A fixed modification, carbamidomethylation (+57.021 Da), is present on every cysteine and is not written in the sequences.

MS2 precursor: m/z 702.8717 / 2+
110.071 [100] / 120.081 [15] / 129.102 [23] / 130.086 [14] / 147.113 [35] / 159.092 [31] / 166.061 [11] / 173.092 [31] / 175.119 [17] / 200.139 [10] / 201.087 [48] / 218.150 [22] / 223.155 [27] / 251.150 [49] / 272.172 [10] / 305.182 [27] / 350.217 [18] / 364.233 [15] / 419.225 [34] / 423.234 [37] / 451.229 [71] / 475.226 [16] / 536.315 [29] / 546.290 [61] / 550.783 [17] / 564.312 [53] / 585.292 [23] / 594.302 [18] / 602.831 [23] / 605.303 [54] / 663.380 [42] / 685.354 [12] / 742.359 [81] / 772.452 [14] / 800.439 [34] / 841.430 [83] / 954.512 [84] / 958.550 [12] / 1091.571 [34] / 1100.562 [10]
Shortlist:
- AELHLVHWNSAK: firm, 99%
Mass error: -1.5 ppm
Matched intensity: 92%
Bonds covered: 10 of 11
Neutral mass: 1403.729 Da
Stretches of unproven order: A1-E2
Annotation: 110.071 Imm-H | 954.512 y(8) | 841.430 y(7) | 742.359 y(6) | 451.229 b(4) | 546.290 y(9)^2+ | 605.303 y(5) | 564.312 b(5) | 251.150 int LH | 201.087 b(2) | 663.380 b(6) | 423.234 a(4) | 147.113 y(1) | 1091.571 y(9) | 800.439 b(7) | 419.225 y(4) | 173.092 a(2) | 159.092 Imm-W | 536.315 a(5) | 305.182 y(3) | 223.155 int LH-CO | 585.292 b(10)-H2O^2+ | 602.831 y(10)^2+ | 129.102 y(1)-H2O | 218.150 y(2) | 350.217 int HLV | 594.302 b(10)^2+ | 550.783 b(9)^2+ | 364.233 int LHL | 130.086 y(1)-NH3 | 200.139 y(2)-H2O | 1100.562 b(9)

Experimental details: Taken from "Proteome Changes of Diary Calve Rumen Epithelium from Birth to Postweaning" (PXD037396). Sampled organism(s): Bos taurus. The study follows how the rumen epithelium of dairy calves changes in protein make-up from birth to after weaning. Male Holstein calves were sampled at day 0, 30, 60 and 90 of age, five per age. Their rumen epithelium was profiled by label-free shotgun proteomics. Conditions of this sample: strain: Holstein; material: rumen epithelium. Proteins were cut into peptides with trypsin. For these measurements the instrument was Q Exactive HF and fragmentation was done by HCD.